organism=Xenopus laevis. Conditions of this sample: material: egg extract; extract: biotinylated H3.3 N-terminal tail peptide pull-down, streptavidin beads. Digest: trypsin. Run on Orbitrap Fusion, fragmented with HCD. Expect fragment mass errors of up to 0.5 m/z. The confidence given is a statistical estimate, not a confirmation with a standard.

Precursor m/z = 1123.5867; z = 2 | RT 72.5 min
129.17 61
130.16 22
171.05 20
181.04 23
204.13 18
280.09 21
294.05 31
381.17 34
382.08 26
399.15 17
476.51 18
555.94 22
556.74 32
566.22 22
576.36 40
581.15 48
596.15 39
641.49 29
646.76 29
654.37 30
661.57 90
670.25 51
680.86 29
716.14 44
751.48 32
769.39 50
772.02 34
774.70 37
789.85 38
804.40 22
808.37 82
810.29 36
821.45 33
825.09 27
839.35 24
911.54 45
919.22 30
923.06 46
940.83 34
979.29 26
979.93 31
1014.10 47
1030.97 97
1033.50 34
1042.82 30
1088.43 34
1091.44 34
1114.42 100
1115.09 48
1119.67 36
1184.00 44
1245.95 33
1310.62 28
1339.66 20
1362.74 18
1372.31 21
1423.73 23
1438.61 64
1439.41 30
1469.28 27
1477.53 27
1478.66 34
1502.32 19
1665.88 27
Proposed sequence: VSPLTRDPTEATAVGAVEASFK
Assignment confidence: 90%
PTMs: none
Molecular formula: C98H160N26O34
From protein: Pyruvate kinase PKM (pkm, Q92122)
Protein positions: 397-418
Assignments: {"y2": 294.05, "y3": 381.17, "y5": 581.15, "b6": 654.37, "y7": 751.48, "b7": 769.39, "y8": 808.37, "y20²⁺": 1030.97, "prec-H2O²⁺": 1114.42, "b13": 1339.66, "y14-H2O": 1362.74, "b14": 1438.61, "b15-NH3": 1478.66, "b17": 1665.88}